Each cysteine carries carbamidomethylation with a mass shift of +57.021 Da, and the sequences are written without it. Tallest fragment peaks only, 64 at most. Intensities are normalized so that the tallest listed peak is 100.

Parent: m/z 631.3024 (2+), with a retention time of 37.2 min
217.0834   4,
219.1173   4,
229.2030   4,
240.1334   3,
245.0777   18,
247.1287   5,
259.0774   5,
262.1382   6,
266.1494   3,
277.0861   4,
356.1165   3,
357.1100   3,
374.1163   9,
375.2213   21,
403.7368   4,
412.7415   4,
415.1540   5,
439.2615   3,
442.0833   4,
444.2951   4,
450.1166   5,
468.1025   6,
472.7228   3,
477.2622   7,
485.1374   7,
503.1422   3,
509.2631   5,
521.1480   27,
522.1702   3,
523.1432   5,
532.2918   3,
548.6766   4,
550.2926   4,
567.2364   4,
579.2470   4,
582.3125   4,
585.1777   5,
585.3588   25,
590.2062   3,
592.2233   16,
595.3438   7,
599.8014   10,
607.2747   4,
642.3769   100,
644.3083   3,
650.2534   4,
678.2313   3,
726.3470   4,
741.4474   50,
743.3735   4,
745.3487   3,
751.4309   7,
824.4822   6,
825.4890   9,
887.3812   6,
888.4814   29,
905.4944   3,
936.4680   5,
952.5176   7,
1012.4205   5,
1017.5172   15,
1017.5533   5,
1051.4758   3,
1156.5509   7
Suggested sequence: DEEM(+15.99)VGPIIDK
Estimated probability: 99%
Modified residues: oxidation on M4; Molecular formula: C53H88N12O21S; Calculated monoisotopic mass: 1260.5908 Da; Precursor mass error: -0.4 ppm; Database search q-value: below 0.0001; From protein: Obg-like ATPase 1 (OLA1, Q2HJ33); Position in protein: 156-166; Taxon: Bos taurus; Observed mass: 1260.590 Da; Residues the ladder does not order: D1-E2, P7-I8, D10-K11
Fragment annotation: 217.0834: a2, 245.0777: b2, 262.1382: y2, 277.0861: int EM(+15.99), 374.1163: b3, 375.2213: y3, 477.2622: y9-CH4SO 2+, 503.1422: b4-H2O, 509.2631: y9 2+, 521.1480: b4, 585.3588: y5, 642.3769: y6, 741.4474: y7, 824.4822: y8-CH4SO, 887.3812: b8, 888.4814: y8, 936.4680: b9-CH4SO, 1017.5172: y9

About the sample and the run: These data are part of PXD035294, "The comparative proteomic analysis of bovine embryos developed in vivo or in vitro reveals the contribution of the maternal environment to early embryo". The sample analysed here came from Bos taurus. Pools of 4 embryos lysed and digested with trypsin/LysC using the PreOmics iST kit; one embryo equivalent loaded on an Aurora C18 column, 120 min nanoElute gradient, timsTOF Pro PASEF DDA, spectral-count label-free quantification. The sample: material: pool of 4 embryos; time: 4-6 cell stage. Cleavage enzyme: trypsin. Which instrument? timsTOF.